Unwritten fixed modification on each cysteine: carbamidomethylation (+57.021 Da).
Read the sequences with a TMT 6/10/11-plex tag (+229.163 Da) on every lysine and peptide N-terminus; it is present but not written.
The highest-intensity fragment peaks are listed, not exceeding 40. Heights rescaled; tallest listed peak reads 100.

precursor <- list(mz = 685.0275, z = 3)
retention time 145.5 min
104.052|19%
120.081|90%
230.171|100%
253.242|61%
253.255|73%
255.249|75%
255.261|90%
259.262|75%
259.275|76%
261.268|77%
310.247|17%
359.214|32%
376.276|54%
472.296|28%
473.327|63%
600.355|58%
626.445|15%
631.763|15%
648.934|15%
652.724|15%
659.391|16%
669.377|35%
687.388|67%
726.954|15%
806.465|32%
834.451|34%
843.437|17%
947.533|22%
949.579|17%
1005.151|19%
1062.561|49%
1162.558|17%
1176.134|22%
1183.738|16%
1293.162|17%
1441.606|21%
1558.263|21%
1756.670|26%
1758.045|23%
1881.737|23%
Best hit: ELQSFIDMGENSPK - confident
Mods: only the fixed ones
Formula: C84[13C]8H147N19[15N]2O29S
Calculated mass: 2052.0603 Da
Error: +0.2 ppm
Bonds covered: 9 of 13
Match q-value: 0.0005
Neutral mass: 2052.061 Da
Fragment ions:
m/z 230.171: whole tag
m/z 120.081: Imm-F
m/z 687.388: b4
m/z 473.327: y2
m/z 600.355: b3
m/z 376.276: y1
m/z 1062.561: b7
m/z 669.377: b4-H2O
m/z 834.451: b5
m/z 806.465: a5
m/z 359.214: b1
m/z 472.296: b2
m/z 947.533: b6
m/z 104.052: Imm-M
m/z 843.437: y6-NH3
m/z 659.391: a4

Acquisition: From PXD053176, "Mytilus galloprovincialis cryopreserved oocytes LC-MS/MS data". The sample comes from Mytilus galloprovincialis. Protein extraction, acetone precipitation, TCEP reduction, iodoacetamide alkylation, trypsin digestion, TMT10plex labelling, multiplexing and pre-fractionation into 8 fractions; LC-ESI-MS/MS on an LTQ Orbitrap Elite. Conditions of this sample: material: oocytes; multiplexed conditions: seawater control, DMSO 1.5 M, ethylene glycol 1.5 M, each cryoprotectant with flash freezing or monitored slow freezing; fraction: 4. Digestion: trypsin. Instrument: LTQ Orbitrap Elite.